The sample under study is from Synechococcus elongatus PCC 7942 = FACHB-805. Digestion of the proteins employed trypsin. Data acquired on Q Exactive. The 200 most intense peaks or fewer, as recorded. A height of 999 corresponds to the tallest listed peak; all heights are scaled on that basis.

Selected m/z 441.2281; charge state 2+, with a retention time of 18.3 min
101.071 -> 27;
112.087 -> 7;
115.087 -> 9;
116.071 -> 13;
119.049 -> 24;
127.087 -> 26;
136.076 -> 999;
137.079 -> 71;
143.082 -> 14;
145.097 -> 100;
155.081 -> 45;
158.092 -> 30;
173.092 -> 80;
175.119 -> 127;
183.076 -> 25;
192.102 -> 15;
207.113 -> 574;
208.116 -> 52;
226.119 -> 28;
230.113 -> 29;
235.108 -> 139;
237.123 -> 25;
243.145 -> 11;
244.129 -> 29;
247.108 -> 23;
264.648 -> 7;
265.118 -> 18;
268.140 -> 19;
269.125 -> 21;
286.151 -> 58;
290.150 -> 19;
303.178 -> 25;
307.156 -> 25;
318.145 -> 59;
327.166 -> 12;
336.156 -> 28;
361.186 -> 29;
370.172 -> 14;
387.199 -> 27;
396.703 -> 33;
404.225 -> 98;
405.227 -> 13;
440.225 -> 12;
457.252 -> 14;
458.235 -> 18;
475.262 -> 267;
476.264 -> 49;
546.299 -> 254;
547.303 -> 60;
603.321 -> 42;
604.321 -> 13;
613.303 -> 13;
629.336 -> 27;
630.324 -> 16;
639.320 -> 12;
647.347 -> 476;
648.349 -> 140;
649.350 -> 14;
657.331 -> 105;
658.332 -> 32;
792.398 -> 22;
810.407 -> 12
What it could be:
1. AYTAATQR (99%)
PTMs: none
Elemental formula: C37H60N12O13
Precursor mass error: +1.5 ppm
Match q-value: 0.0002
Taxon: Synechococcus elongatus
Order not fixed by the main ion series: none
Peak labels: [(175.119, "y(1)"), (303.178, "y(2)"), (404.225, "y(3)"), (475.262, "y(4)"), (546.299, "y(5)"), (647.347, "y(6)"), (810.407, "y(7)"), (235.108, "b(2)"), (336.156, "b(3)"), (158.092, "y(1)-NH3"), (286.151, "y(2)-NH3"), (387.199, "y(3)-NH3"), (457.252, "y(4)-H2O"), (458.235, "y(4)-NH3"), (264.648, "y(5)-H2O++"), (629.336, "y(6)-H2O"), (630.324, "y(6)-NH3"), (792.398, "y(7)-H2O"), (396.703, "y(7)-H2O++"), (318.145, "b(3)-H2O"), (207.113, "a(2)"), (115.087, "int AA-CO"), (143.082, "int AA"), (145.097, "int TA-CO"), (155.081, "int TA-H2O"), (173.092, "int TA"), (226.119, "int TAA-H2O"), (230.113, "int TQ"), (237.123, "int YT-CO"), (244.129, "int TAA"), (247.108, "int YT-H2O"), (265.118, "int YT"), (101.071, "imm Q"), (112.087, "imm R-NH3"), (136.076, "imm Y"), (137.079, "imm Y M+1"), (208.116, "a(2) M+1"), (405.227, "y(3) M+1"), (476.264, "y(4) M+1"), (547.303, "y(5) M+1"), (648.349, "y(6) M+1"), (649.350, "y(6) M+2")]